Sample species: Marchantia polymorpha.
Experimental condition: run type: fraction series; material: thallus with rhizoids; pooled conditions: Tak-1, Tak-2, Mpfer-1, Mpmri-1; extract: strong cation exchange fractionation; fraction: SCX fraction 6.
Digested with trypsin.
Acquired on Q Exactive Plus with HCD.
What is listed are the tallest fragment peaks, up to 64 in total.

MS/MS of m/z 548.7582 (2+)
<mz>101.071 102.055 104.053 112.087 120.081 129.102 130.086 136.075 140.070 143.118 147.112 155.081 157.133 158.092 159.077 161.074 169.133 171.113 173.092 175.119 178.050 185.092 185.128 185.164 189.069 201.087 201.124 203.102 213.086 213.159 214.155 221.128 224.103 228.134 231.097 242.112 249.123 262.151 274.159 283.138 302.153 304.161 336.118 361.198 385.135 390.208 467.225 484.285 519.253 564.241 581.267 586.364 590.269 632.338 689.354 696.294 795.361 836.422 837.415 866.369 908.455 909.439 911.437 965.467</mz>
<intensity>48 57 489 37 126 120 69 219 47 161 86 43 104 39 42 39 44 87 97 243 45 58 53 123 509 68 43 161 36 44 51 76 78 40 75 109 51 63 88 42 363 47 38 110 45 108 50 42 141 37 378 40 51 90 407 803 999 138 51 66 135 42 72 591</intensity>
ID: MGIVDNYER
Assignment confidence: near certain, 99%
PTMs: none
Elemental formula: C46H73N13O16S
Calculated mass: 1095.5019 Da
Mass error: -0.0 ppm
Intensity explained: 61%
Backbone bonds with an ion: 8 of 8
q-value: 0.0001
Precursor neutral mass: 1095.502 Da
Residues the ladder does not order: none
Peak identities:
102.055 immonium E
104.053 immonium M
112.087 immonium R-NH3
136.075 immonium Y
143.118 int GI-CO
158.092 y1-NH3+
161.074 a2+
171.113 int GI
175.119 y1+
185.164 int IV-CO
189.069 b2+
213.159 int IV
274.159 a3+
302.153 b3+
304.161 y2+
467.225 y3+
564.241 y4-NH3+
581.267 y4+
696.294 y5+
795.361 y6+
965.467 y8+